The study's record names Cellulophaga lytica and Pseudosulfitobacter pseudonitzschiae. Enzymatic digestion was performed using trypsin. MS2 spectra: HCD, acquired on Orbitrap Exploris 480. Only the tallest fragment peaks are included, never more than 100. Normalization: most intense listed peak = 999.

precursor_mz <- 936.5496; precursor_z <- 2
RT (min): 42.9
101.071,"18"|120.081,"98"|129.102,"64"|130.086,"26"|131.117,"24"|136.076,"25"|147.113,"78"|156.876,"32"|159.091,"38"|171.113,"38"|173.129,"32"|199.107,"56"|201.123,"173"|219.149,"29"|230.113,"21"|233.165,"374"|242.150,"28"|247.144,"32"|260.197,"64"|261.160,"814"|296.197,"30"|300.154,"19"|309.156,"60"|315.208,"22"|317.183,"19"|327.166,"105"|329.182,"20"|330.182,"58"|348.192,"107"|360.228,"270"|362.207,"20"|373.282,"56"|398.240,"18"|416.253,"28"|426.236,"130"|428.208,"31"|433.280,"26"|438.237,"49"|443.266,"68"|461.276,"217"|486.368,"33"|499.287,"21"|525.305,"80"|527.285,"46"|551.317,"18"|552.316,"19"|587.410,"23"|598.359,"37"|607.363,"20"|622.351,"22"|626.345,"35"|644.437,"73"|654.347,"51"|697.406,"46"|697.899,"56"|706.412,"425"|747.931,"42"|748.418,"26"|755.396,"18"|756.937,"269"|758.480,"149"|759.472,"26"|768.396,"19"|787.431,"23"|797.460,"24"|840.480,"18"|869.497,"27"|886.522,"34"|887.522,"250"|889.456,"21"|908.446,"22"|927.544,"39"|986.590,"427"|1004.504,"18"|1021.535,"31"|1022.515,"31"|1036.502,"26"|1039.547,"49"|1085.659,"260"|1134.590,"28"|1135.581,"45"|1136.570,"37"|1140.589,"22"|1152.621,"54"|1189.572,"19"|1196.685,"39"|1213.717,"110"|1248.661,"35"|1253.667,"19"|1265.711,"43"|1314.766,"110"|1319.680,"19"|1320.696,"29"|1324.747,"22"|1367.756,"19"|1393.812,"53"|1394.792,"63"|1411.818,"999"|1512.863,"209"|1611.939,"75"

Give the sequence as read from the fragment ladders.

The neutral mass is 1871.085 Da for the 2+ precursor at m/z 936.5496.

With water plus a proton (19.018) as the starting point, the y ladder from the C-terminus reads:
y1 147.113: +128.095 = K
y2 260.197: +113.084 = L/I
y3 373.282: +113.085 = L/I
y4 486.368: +113.086 = L/I
y5 587.410: +101.042 = T
y6 644.437: +57.027 = G
y7 758.480: +114.043 = N
y8 887.522: +129.042 = E
y9 986.590: +99.068 = V
y10 1085.659: +99.069 = V
y11 1213.717: +128.058 = Q
y12 1314.766: +101.049 = T
y13 1411.818: +97.052 = P
y14 1512.863: +101.045 = T
y15 1611.939: +99.076 = V
From: last y ion; to: whole peptide (MH+); difference: 260.15 = a gap (could be F + L/I, in either order)

The b ions, taken from the N-terminus, build up from a proton (1.007):
b2 261.160: +260.153 = a gap (could be F + L/I, in either order)
b3 360.228: +99.068 = V
b4 461.276: +101.048 = T
b(n) 787.431: +326.155 = a stretch that the mass alone does not identify

The steps fix <gap 260.153>VTPTQVVENGTLLLK, where a mass stands for residues that they leave open. L is written for L/I.

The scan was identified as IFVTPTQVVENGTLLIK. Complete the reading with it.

260.153 Da is IF, whose residues add up to 260.152.
Peptide mass: 1871.077 Da (calculated).

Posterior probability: 99%
Ion assignments: y1 at 147.113; y2 at 260.197; y3 at 373.282; y4 at 486.368; y5 at 587.410; y6 at 644.437; y7 at 758.480; y8 at 887.522; y9 at 986.590; y10 at 1085.659; y11 at 1213.717; y11(2+) at 607.363; y12 at 1314.766; y13 at 1411.818; y13(2+) at 706.412; y14 at 1512.863; y14(2+) at 756.937; y15 at 1611.939; b2 at 261.160; b3 at 360.228; b4 at 461.276; b7 at 787.431; y1-H2O at 129.102; y1-NH3 at 130.086; y11-NH3 at 1196.685; y11-H2O(2+) at 598.359; y13-H2O at 1393.812; y13-NH3 at 1394.792; y13-H2O(2+) at 697.406; y13-NH3(2+) at 697.899; y14-H2O(2+) at 747.931; y14-NH3(2+) at 748.418; y15-H2O(2+) at 797.460; b4-H2O at 443.266; a2 at 233.165; a4 at 433.280; parent-H2O(2+) at 927.544; int(TP-CO) at 171.113; int(VT-CO) at 173.129; int(TP) at 199.107; int(VT) at 201.123; int(FV-CO) at 219.149; int(TQ) at 230.113; int(FV) at 247.144; int(TPT) at 300.154; int(PTQ-H2O) at 309.156; int(PTQ) at 327.166; int(TQV) at 329.182; int(FVT-H2O) at 330.182; int(FVT) at 348.192; int(PTQV) at 426.236; int(PTQVV) at 525.305; int(PTQVVE) at 654.347; immonium Q at 101.071; immonium F at 120.081